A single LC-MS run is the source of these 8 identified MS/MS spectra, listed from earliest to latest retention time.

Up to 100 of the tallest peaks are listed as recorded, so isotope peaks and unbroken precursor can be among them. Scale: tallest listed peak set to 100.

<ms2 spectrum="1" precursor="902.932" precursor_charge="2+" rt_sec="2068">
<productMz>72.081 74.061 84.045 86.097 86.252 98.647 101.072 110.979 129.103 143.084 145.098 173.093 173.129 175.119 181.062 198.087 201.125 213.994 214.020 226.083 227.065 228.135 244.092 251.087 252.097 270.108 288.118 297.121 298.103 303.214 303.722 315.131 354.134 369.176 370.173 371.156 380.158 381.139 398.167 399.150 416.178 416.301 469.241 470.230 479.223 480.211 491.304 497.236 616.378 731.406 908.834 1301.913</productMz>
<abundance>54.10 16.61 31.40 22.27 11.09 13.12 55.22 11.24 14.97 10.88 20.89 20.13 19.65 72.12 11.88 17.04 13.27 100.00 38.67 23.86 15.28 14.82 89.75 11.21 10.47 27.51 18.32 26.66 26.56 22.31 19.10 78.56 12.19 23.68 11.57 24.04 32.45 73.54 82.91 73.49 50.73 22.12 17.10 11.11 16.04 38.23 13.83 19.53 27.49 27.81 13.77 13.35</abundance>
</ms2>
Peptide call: QDATVSDEEVDAEIKR
Reliability: 99%
Measured neutral mass: 1803.849 Da
Marked peaks:
175.119 → y1
303.214 → y2
416.301 → y3
616.378 → y5
731.406 → y6
244.092 → b2
315.131 → b3
416.178 → b4
226.083 → b2-H2O
227.065 → b2-NH3
297.121 → b3-H2O
298.103 → b3-NH3
398.167 → b4-H2O
399.150 → b4-NH3
497.236 → b5-H2O
101.072 → a1
145.098 → AT-CO internal
173.093 → AT internal
173.129 → TV-CO internal
201.125 → TV internal
270.108 → DAT-H2O internal
288.118 → DAT internal
72.081 → Imm-V
74.061 → Imm-T
84.045 → Imm-E-H2O
86.097 → Imm-L/I

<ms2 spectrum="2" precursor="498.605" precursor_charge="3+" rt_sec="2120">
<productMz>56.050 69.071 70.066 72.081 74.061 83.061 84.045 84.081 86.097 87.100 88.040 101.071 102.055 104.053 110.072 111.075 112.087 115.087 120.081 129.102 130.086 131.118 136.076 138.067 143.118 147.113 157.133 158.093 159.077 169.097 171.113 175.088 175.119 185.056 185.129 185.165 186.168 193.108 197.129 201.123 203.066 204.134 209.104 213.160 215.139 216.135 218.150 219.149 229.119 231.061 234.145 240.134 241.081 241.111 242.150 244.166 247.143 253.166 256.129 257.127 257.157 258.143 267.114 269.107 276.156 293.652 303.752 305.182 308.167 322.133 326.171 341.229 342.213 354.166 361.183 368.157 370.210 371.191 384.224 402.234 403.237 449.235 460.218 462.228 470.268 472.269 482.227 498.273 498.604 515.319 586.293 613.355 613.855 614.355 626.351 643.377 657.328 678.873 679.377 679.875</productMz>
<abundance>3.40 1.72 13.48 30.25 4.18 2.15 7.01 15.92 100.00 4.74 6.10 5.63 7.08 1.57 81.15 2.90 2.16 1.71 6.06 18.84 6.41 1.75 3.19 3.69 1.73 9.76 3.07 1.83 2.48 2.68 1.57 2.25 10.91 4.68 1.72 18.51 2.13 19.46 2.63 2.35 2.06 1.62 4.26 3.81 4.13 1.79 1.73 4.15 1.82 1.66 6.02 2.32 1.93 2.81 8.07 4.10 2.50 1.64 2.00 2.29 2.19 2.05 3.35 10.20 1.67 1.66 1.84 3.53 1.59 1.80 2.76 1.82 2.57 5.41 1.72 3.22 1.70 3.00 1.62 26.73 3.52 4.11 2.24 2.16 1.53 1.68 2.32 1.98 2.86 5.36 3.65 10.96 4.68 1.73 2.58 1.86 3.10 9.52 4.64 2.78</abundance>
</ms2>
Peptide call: HMALRPEGTAGVVR
Reliability: 90%
Measured neutral mass: 1492.793 Da
Marked peaks:
175.119 → y1
613.355 → y12++
678.873 → y13++
269.107 → b2
158.093 → y1-NH3
257.157 → y2-NH3
322.133 → b3-H2O
241.111 → a2
498.604 → precursor+++
157.133 → AL-CO internal
159.077 → GT internal
185.129 → AL internal
341.229 → ALR internal
472.269 → MALR internal
70.066 → Imm-P
72.081 → Imm-V
74.061 → Imm-T
84.045 → Imm-E-H2O
86.097 → Imm-L/I
102.055 → Imm-E
104.053 → Imm-M
110.072 → Imm-H
112.087 → Imm-R-NH3
87.100 → Imm-L/I iso1
111.075 → Imm-H iso1
613.855 → y12++ iso1
614.355 → y12++ iso2
679.377 → y13++ iso1
679.875 → y13++ iso2

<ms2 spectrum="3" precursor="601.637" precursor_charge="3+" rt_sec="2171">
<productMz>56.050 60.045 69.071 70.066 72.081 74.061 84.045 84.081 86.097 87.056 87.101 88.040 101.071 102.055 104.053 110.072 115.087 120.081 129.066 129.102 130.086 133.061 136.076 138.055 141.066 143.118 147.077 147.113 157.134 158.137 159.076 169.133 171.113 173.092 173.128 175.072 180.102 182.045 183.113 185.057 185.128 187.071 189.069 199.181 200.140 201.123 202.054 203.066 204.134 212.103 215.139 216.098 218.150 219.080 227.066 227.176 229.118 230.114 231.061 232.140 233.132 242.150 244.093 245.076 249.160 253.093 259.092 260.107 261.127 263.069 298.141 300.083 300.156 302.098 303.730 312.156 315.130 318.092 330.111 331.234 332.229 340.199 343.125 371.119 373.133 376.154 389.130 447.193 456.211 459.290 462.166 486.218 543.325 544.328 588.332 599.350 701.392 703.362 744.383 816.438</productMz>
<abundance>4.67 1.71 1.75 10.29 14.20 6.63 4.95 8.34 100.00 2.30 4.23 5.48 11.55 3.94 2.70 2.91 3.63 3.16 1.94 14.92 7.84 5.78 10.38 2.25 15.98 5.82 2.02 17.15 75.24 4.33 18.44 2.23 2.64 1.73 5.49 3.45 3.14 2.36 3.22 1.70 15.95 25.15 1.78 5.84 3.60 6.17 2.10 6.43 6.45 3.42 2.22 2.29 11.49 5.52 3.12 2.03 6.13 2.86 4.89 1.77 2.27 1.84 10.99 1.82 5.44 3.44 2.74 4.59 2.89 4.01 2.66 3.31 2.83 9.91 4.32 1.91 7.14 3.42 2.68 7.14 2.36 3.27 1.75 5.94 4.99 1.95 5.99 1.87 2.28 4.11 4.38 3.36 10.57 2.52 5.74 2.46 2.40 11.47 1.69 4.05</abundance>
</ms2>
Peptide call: AIDQAM(ox)IDLDGTPNKGK
Reliability: 90%
Measured neutral mass: 1801.889 Da
Marked peaks:
147.113 → y1
74.061 → y1++
204.134 → y2
332.229 → y3
543.325 → y5
701.392 → y7
185.128 → b2
300.156 → b3
129.102 → y1-H2O
130.086 → y1-NH3
157.134 → a2
315.130 → DQA internal
340.199 → PNK internal
376.154 → M(ox)ID internal
447.193 → AM(ox)ID internal
462.166 → DQAM(ox) internal
70.066 → Imm-P
84.045 → Imm-Q-NH3
84.081 → Imm-K-NH3
86.097 → Imm-L/I
87.056 → Imm-N
88.040 → Imm-D
101.071 → Imm-Q
104.053 → Imm-M
87.101 → Imm-L/I iso1
158.137 → a2 iso1
544.328 → y5 iso1

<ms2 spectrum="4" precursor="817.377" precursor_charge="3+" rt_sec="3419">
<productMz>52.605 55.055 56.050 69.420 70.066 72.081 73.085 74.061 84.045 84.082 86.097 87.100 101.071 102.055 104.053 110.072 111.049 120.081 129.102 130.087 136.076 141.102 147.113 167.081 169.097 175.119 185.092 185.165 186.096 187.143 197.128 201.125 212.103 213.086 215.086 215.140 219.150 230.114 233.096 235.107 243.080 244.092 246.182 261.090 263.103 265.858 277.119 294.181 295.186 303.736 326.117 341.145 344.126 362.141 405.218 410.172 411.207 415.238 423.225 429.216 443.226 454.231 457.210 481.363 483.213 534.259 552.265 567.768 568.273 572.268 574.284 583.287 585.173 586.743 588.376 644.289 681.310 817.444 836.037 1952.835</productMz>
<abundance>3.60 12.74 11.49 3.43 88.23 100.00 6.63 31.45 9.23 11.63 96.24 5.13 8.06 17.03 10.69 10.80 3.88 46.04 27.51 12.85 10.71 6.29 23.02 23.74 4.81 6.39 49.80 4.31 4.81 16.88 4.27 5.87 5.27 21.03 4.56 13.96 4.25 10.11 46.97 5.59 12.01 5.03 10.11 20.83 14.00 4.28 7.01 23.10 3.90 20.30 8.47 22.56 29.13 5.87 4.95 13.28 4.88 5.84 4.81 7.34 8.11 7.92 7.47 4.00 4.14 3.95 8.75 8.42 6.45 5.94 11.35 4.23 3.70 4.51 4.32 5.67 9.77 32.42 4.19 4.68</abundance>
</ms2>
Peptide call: EMTLNDGHTFVAPDQLEEEFK
Reliability: 90%
Measured neutral mass: 2449.109 Da
Marked peaks:
147.113 → y1
74.061 → y1++
294.181 → y2
423.225 → y3
552.265 → y4
681.310 → y5
567.768 → y9++
261.090 → b2
362.141 → b3
129.102 → y1-H2O
130.087 → y1-NH3
405.218 → y3-H2O
534.259 → y4-H2O
243.080 → b2-H2O
344.126 → b3-H2O
457.210 → b4-H2O
102.055 → a1
233.096 → a2
141.102 → AP-CO internal
169.097 → AP internal
185.092 → PD-CO internal
187.143 → TL-CO internal
197.128 → TL-H2O internal
213.086 → PD internal
215.140 → TL internal
244.092 → DQ internal
277.119 → EF internal
341.145 → PDQ internal
454.231 → PDQL internal
70.066 → Imm-P
72.081 → Imm-V
84.045 → Imm-E-H2O
84.082 → Imm-K-NH3
86.097 → Imm-L/I
101.071 → Imm-Q
104.053 → Imm-M
110.072 → Imm-H
120.081 → Imm-F
73.085 → Imm-V iso1
87.100 → Imm-L/I iso1
186.096 → PD-CO internal iso1
295.186 → y2 iso1
568.273 → y9++ iso1

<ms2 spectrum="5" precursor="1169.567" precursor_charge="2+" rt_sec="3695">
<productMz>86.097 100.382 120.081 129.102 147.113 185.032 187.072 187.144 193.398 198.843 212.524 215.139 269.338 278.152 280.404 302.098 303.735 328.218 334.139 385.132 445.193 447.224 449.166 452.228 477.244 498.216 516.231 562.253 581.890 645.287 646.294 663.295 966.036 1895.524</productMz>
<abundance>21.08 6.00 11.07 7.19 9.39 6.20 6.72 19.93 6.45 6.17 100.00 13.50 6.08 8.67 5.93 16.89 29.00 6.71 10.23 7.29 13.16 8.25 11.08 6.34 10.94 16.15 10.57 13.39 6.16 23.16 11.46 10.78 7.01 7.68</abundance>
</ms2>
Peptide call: TLDDAFIIVDEAQNTTNAQMK
Reliability: 90%
Measured neutral mass: 2337.119 Da
Marked peaks:
147.113 → y1
278.152 → y2
477.244 → y4
215.139 → b2
445.193 → b4
516.231 → b5
663.295 → b6
129.102 → y1-H2O
498.216 → b5-H2O
645.287 → b6-H2O
187.144 → a2
302.098 → DDA internal
334.139 → DAF internal
447.224 → DAFI internal
449.166 → DDAF internal
86.097 → Imm-L/I
120.081 → Imm-F
646.294 → b6-H2O iso1

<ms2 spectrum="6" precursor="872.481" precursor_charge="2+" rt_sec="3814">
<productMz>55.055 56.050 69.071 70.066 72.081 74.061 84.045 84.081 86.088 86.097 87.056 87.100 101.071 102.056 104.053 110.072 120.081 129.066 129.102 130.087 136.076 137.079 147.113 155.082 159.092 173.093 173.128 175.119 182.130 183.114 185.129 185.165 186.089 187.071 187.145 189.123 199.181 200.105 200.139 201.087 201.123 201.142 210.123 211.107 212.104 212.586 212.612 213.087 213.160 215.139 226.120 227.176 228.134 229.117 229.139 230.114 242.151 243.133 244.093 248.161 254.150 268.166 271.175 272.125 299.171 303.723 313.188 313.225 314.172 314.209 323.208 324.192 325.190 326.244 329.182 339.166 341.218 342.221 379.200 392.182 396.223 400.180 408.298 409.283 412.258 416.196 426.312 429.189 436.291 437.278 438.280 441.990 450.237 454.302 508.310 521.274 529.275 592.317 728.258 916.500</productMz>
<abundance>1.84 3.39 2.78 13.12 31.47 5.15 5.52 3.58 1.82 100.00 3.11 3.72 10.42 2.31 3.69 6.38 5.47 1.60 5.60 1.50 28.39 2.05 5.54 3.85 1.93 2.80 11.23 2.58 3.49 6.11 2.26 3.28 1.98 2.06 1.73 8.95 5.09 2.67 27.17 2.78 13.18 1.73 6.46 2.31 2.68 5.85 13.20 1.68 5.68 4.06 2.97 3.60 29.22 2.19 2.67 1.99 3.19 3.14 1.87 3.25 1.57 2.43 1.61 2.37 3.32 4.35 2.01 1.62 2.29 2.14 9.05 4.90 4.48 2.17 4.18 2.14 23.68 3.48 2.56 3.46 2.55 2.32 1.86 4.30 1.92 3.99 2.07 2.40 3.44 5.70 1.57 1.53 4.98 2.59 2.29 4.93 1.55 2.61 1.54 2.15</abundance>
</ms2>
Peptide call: QVLIATAMPNLAAAMTK
Reliability: 99%
Measured neutral mass: 1742.947 Da
Marked peaks:
147.113 → y1
248.161 → y2
379.200 → y3
450.237 → y4
521.274 → y5
592.317 → y6
916.500 → y9
228.134 → b2
341.218 → b3
454.302 → b4
129.102 → y1-H2O
130.087 → y1-NH3
210.123 → b2-H2O
211.107 → b2-NH3
323.208 → b3-H2O
324.192 → b3-NH3
436.291 → b4-H2O
437.278 → b4-NH3
508.310 → b5-NH3
101.071 → a1
200.139 → a2
313.225 → a3
155.082 → AT-H2O internal
173.093 → AT internal
185.129 → IA internal
185.165 → VL-CO internal
199.181 → LI-CO internal
212.104 → PN internal
213.160 → VL internal
227.176 → LI internal
299.171 → NLA internal
325.190 → PNL internal
326.244 → VLI internal
396.223 → PNLA internal
70.066 → Imm-P
72.081 → Imm-V
74.061 → Imm-T
84.045 → Imm-Q-NH3
84.081 → Imm-K-NH3
86.097 → Imm-L/I
87.056 → Imm-N
104.053 → Imm-M
87.100 → Imm-L/I iso1
201.142 → a2 iso1
229.139 → b2 iso1
342.221 → b3 iso1
438.280 → b4-NH3 iso1

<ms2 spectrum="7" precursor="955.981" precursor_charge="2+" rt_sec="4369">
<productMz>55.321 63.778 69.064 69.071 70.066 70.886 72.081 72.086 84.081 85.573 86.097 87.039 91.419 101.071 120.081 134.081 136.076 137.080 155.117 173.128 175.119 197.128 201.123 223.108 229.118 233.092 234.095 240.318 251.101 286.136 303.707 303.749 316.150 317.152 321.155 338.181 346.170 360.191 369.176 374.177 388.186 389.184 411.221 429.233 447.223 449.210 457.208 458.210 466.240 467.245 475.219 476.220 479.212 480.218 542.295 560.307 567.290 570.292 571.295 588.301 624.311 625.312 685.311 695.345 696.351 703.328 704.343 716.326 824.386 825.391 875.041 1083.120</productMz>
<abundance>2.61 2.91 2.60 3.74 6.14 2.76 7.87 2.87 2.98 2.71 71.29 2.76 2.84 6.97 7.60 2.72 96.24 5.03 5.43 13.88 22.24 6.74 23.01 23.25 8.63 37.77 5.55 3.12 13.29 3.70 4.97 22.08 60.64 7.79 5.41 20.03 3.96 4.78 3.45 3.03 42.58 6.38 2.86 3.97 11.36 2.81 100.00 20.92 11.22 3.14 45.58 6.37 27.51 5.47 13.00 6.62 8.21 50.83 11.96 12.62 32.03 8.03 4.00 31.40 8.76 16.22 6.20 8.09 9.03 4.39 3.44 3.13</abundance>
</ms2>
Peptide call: (pyro)-QIYSIDISALEAGTQYR
Reliability: 99%
Measured neutral mass: 1909.947 Da
Marked peaks:
175.119 → y1
338.181 → y2
466.240 → y3
567.290 → y4
624.311 → y5
695.345 → y6
824.386 → y7
388.186 → b3
475.219 → b4
588.301 → b5
703.328 → b6
321.155 → y2-NH3
449.210 → y3-NH3
457.208 → b4-H2O
570.292 → b5-H2O
685.311 → b6-H2O
197.128 → a2
360.191 → a3
447.223 → a4
560.307 → a5
173.128 → SI-CO internal
201.123 → SI internal
223.108 → YS-CO internal
229.118 → ID internal
233.092 → YS-H2O internal
251.101 → YS internal
316.150 → SID internal
429.233 → SIDI internal
479.212 → YSID internal
86.097 → Imm-L/I
101.071 → Imm-Q
136.076 → Imm-Y
137.080 → Imm-Y iso1
234.095 → YS-H2O internal iso1
317.152 → SID internal iso1
458.210 → b4-H2O iso1
467.245 → y3 iso1
476.220 → b4 iso1
480.218 → YSID internal iso1
571.295 → b5-H2O iso1
625.312 → y5 iso1
696.351 → y6 iso1
825.391 → y7 iso1

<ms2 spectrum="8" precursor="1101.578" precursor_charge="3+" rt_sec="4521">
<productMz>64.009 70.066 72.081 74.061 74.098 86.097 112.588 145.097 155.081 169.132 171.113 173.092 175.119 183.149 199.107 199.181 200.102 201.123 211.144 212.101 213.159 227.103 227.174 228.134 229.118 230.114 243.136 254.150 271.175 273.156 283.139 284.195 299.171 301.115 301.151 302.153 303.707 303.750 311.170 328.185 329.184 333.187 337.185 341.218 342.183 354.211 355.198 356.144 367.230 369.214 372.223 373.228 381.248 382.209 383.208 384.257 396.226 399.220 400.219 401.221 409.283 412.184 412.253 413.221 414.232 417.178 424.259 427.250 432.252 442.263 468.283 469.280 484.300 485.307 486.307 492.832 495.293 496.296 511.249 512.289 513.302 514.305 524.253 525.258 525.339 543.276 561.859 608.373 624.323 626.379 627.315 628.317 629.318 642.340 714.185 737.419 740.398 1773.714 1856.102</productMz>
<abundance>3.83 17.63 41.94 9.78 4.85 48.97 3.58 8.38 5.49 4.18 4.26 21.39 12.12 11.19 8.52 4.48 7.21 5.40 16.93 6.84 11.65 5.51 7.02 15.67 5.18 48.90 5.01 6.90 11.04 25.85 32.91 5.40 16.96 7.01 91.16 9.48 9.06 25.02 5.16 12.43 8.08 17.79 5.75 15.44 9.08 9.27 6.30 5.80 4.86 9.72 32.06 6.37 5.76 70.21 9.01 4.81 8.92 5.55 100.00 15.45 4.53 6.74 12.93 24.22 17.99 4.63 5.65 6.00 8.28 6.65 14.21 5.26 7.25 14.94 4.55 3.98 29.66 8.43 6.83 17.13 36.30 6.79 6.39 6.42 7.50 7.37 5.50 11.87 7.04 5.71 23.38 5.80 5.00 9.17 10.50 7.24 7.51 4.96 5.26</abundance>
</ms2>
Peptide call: TAGAVILEPIMAVDIVVPEENLGDVMGHVSAR
Reliability: 90%
Measured neutral mass: 3301.712 Da
Marked peaks:
175.119 → y1
333.187 → y3
432.252 → y4
173.092 → b2
230.114 → b3
301.151 → b4
400.219 → b5
513.302 → b6
155.081 → b2-H2O
212.101 → b3-H2O
283.139 → b4-H2O
382.209 → b5-H2O
495.293 → b6-H2O
608.373 → b7-H2O
737.419 → b8-H2O
74.061 → a1
145.097 → a2
273.156 → a4
372.223 → a5
485.307 → a6
171.113 → AV internal
183.149 → PI-CO internal
199.107 → EP-CO internal
199.181 → IL-CO internal
200.102 → AGA internal
201.123 → DI-CO internal
211.144 → PI internal
213.159 → VI internal
227.103 → EP internal
227.174 → IL internal
228.134 → NL internal
229.118 → DI internal
243.136 → LE internal
284.195 → AVI internal
299.171 → AGAV internal
302.153 → MAV internal
328.185 → VDI internal
341.218 → GAVI internal
342.183 → PIM internal
356.144 → PEE internal
409.283 → IVVP internal
413.221 → PIMA internal
417.178 → MAVD internal
512.289 → PIMAV internal
627.315 → PIMAVD internal
70.066 → Imm-P
72.081 → Imm-V
86.097 → Imm-L/I
373.228 → a5 iso1
383.208 → b5-H2O iso1
401.221 → b5 iso1
486.307 → a6 iso1
496.296 → b6-H2O iso1
514.305 → b6 iso1
628.317 → PIMAVD internal iso1

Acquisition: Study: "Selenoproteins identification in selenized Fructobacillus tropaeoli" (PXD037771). The sample under study is from Fructobacillus tropaeoli. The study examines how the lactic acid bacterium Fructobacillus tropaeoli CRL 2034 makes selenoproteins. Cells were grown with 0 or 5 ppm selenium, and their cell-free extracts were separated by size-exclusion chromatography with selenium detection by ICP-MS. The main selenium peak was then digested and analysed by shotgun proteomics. The sample: strain: CRL 2034; material: cell-free extract; medium: MRSf; time: 24 h growth; extract: size-exclusion chromatography selenium peak fraction, trypsin digest. Proteins were subjected to digestion with trypsin. Fragmentation by HCD; spectra measured on Q Exactive HF.